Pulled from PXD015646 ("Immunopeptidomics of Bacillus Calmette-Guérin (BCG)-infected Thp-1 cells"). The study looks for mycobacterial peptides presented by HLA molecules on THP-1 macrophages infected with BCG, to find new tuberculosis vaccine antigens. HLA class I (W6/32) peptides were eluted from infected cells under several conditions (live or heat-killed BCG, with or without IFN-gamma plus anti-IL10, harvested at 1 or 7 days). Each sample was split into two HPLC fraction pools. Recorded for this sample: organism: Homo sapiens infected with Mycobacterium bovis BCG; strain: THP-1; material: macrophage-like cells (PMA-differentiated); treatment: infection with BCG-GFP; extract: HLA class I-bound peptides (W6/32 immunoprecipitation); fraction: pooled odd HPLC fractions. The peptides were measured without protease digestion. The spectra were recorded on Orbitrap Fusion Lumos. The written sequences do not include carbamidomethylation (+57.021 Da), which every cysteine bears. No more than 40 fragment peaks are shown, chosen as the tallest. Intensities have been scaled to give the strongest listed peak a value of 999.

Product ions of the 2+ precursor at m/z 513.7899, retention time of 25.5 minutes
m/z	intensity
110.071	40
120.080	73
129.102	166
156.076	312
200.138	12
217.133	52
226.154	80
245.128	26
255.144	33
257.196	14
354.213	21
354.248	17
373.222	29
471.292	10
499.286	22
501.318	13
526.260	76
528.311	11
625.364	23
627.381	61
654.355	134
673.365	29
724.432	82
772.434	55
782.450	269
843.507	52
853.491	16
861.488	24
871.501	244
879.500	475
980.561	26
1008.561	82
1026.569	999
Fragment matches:
  156.076 y1 +H
  255.144 y2 +V
  354.213 y3 +V
  526.260 y5 +GD
  654.355 y6 +K
  782.450 y7 +K
  879.500 y8 +P
  245.128 b2 +FP
  373.222 b3 +K
  501.318 b4 +K
  673.365 b6 +GD
  772.434 b7 +V
  871.501 b8 +V
  861.488 y8-H2O
  853.491 b8-H2O
  217.133 a2
  843.507 a8
  1026.569 prec
  226.154 internal-PK
  257.196 internal-KK
  354.248 internal-PKK
  625.364 internal-PKKGDV
  110.071 H immonium
  120.080 F immonium
Proposed peptide: FPKKGDVVH, very high
PTMs: none
Formula: C48H75N13O12
Calculated mass: 1025.5658 Da
Error: -0.6 ppm
Bonds covered: 7 of 8
From protein: Peptidyl-prolyl cis-trans isomerase FKBP3 (FKBP3, Q00688)
Residues whose order the peaks leave open: G5-D6